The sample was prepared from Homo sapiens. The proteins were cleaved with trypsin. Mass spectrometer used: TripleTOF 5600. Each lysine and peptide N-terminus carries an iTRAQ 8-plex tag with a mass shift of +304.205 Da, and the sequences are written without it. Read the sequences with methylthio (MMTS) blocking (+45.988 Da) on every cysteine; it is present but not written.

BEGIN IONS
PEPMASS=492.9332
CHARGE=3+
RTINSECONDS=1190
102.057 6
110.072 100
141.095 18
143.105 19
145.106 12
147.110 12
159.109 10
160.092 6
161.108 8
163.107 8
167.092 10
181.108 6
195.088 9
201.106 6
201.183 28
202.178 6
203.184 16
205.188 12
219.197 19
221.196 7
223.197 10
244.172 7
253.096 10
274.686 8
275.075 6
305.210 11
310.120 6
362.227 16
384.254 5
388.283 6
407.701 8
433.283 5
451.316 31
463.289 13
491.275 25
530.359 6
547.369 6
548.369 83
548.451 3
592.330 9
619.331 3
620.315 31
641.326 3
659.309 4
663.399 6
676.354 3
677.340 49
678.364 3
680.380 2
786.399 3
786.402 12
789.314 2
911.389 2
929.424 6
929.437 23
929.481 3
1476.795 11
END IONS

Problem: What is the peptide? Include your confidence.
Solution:
* GEEGHDPK [99%]

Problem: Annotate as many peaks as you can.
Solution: 110.07 immonium H, 167.09 internal GH-CO, 195.09 internal GH, 274.69 y2 2+, 305.21 tag ion, 407.70 b5 2+, 451.32 y1, 491.28 b2, 530.36 y2-H2O, 548.37 y2, 620.32 b3, 663.40 y3, 677.34 b4, 929.42 b6

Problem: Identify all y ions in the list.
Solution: y1, y2 and y3.